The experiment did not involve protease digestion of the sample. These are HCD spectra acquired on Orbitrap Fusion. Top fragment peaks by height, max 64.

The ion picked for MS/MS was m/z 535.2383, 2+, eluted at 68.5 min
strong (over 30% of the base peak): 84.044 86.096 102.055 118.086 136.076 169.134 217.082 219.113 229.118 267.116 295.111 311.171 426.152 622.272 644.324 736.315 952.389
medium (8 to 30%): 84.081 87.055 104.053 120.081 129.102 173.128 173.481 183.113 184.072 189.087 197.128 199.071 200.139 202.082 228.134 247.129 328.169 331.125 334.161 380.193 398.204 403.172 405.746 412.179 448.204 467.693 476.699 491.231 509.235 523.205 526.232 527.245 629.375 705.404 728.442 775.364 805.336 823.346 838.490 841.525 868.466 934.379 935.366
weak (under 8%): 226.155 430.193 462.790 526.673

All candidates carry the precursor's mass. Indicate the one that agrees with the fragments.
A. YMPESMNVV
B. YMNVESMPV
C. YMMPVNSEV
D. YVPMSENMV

C

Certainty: 99%
Marked peaks: 118.086 (y1 +V), 247.129 (y2 +E), 334.161 (y3 +S), 448.204 (y4 +N), 644.324 (y6 +PV), 775.364 (y7 +M), 295.111 (b2 +YM), 426.152 (b3 +M), 523.205 (b4 +P), 622.272 (b5 +V), 736.315 (b6 +N), 823.346 (b7 +S), 952.389 (b8 +E), 229.118 (y2-H2O), 430.193 (y4-H2O), 805.336 (b7-H2O), 934.379 (b8-H2O), 935.366 (b8-NH3), 267.116 (a2), 526.232 (prec-H2O²⁺), 169.134 (int. PV-CO), 184.072 (int. NS-H2O), 189.087 (int. SE-CO), 197.128 (int. PV), 199.071 (int. SE-H2O), 202.082 (int. NS), 217.082 (int. SE), 311.171 (int. PVN), 328.169 (int. MPV), 331.125 (int. NSE), 398.204 (int. PVNS), 527.245 (int. PVNSE), 84.044 (immonium E-H2O), 87.055 (immonium N), 102.055 (immonium E), 104.053 (immonium M), 136.076 (immonium Y)